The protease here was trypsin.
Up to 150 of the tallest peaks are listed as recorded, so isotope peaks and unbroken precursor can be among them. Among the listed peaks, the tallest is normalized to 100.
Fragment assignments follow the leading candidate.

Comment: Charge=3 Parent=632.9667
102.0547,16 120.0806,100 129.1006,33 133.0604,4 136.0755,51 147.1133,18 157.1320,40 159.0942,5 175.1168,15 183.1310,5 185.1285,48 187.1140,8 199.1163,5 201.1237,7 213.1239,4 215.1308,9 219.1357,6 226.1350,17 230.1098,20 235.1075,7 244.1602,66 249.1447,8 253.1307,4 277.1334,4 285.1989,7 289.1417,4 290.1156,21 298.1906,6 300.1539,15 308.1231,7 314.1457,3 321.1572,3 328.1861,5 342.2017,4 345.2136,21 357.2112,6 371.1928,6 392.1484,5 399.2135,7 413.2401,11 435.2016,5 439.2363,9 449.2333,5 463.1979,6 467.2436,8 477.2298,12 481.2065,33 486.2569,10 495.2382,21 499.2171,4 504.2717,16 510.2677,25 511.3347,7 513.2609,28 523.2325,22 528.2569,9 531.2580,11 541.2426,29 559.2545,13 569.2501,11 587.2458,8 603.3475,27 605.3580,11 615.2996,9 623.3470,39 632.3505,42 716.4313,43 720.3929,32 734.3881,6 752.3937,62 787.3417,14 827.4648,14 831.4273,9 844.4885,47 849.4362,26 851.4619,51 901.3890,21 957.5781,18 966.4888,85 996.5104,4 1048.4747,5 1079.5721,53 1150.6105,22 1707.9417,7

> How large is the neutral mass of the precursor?
1895.878 Da = 3 × (m/z − 1.00728).

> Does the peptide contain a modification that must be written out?
None to report.

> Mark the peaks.
147.1133 [y(1) +K], 345.2136 [y(3) +TP], 605.3580 [y(5) +FL], 720.3929 [y(6) +D], 849.4362 [y(7) +E], 996.5104 [y(8) +F], 357.2112 [b(3) +DKL], 486.2569 [b(4) +E], 615.2996 [b(5) +E], 787.3417 [b(7) +GD], 901.3890 [b(8) +N], 328.1861 [y(3)-NH3], 831.4273 [y(7)-H2O], 102.0547 [E immonium], 120.0806 [F immonium]

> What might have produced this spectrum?
* DKLEEGDNFEDFLTPK, very strong, 99%
Probably co-isolated: LALDVEIATYR [z=2] - 185.1285 [b(2)], 413.2401 [b(4)], 510.2677 [y(4)], 752.3937 [y(6)], 851.4619 [y(7)], 966.4888 [y(8)], 1079.5721 [y(9)], 1150.6105 [y(10)]